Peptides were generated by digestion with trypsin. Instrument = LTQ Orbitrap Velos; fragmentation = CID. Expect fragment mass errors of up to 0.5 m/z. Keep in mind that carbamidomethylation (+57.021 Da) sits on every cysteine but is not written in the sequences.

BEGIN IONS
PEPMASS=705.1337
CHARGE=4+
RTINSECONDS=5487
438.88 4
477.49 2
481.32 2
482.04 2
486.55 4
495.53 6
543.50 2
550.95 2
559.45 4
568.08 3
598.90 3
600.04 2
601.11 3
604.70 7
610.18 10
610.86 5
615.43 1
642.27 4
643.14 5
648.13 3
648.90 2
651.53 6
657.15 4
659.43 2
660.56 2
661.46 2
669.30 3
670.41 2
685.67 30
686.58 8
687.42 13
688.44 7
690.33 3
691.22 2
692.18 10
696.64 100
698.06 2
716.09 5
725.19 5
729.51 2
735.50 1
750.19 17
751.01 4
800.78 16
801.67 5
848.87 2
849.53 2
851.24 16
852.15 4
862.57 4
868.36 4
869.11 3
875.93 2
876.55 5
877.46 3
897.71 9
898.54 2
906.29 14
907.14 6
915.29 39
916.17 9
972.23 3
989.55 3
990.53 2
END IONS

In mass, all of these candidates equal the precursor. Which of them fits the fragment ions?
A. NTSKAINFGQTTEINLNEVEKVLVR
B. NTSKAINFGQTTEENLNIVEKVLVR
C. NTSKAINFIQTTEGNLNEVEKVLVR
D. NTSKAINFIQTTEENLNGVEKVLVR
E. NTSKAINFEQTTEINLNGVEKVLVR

Candidate C: NTSKAINFIQTTEGNLNEVEKVLVR.

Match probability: 99%
Ions assigned: 685.67 y(12) 2+, 750.19 y(13) 2+, 800.78 y(14) 2+, 851.24 y(15) 2+, 876.55 b(8), 877.46 b(8) isotope, 906.29 y(16)-H2O 2+ or y(16)-NH3 2+, 915.29 y(16) 2+, 989.55 b(9), 990.53 b(9) isotope